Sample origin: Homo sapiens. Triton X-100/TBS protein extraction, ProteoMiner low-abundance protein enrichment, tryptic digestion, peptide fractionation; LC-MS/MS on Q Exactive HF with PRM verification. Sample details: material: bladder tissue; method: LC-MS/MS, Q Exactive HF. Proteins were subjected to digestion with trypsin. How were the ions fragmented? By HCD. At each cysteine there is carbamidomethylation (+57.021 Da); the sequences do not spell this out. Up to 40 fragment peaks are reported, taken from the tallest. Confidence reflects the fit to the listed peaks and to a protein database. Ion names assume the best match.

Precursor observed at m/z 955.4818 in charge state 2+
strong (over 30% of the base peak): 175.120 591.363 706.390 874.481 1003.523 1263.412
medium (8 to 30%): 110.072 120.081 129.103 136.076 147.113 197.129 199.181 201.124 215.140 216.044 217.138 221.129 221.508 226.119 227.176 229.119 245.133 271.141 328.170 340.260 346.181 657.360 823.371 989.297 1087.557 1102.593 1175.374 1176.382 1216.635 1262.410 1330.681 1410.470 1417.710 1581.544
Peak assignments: immonium F 120.081, y1 175.120, internal-LT-H2O 197.129, internal-VE-CO 201.124, internal-LT 215.140, a2 217.138, internal-VE 229.119, b2 245.133, b3-H2O 328.170, b3 346.181, y5 591.363, y6 706.390, y8 874.481, y9 1003.523, y10 1102.593, y11 1216.635, y12 1330.681, y13 1417.710
Interpretation: MLTFSNNVEPAN(+0.98)GFLVR
How sure: 0.99
Could also be: n/a
Modified residues: deamidation on N12; Error: +4.5 ppm; Matched intensity: 59%; Bonds covered: 11 of 16; From protein: Neuron navigator 1 (NAV1, Q8NEY1); Protein's organism: Homo sapiens; Order not shown by the fragments: M1-L2, P10-A11, G13-V16